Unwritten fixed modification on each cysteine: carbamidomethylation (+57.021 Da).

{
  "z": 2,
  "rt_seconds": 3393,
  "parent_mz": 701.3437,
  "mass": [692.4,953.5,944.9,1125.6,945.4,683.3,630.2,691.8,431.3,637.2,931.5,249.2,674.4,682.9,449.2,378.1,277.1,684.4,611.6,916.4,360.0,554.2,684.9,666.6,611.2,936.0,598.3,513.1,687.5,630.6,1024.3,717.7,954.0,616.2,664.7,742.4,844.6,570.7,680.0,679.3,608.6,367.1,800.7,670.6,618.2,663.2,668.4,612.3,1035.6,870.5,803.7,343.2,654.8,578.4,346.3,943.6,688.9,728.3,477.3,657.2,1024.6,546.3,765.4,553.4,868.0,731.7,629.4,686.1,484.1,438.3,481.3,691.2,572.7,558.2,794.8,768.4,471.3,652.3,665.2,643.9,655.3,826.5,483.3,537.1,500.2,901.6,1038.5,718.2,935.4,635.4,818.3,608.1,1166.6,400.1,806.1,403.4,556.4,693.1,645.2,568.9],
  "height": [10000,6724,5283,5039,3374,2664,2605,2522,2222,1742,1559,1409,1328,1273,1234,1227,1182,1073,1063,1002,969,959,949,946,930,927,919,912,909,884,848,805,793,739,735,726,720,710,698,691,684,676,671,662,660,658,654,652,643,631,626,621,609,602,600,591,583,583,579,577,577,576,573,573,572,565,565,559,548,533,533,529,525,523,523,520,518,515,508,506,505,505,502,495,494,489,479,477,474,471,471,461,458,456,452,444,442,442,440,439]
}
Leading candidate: YLTAPTTTADYGK
Estimated confidence: near certain
Modifications: none; Elemental formula: C63H96N14O22; Calculated monoisotopic mass: 1400.6824 Da; Share of listed intensity explained: 32%; Backbone bonds with an ion: 6 of 12; Protein match: BUD13 homolog (AB1Y20_003135, A0AB34JCZ5); Species: Prymnesium parvum; Order not fixed by the main ion series: Y1-L2, A9-D10, Y11-K13
Assignments: {"249.2": "a2", "277.1": "b2", "360.0": "b3-H2O", "378.1": "b3", "431.3": "b4-H2O", "449.2": "b4", "546.3": "b5", "553.4": "y5", "629.4": "b6-H2O", "692.4": "parent-H2O^2", "935.4": "y9-H2O", "953.5": "y9", "1035.6": "b10", "1125.6": "y11"}

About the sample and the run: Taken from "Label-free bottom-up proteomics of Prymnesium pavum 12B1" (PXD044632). The sample comes from Prymnesium parvum. Recorded for this sample: strain: 12B1; material: lyophilized cell pellet; extract: tryptic peptides (urea/SDS lysate). Enzyme: trypsin. The spectra come from Orbitrap Fusion, and fragmentation was by CID. The fragment scans are low resolution (about ±0.5 m/z).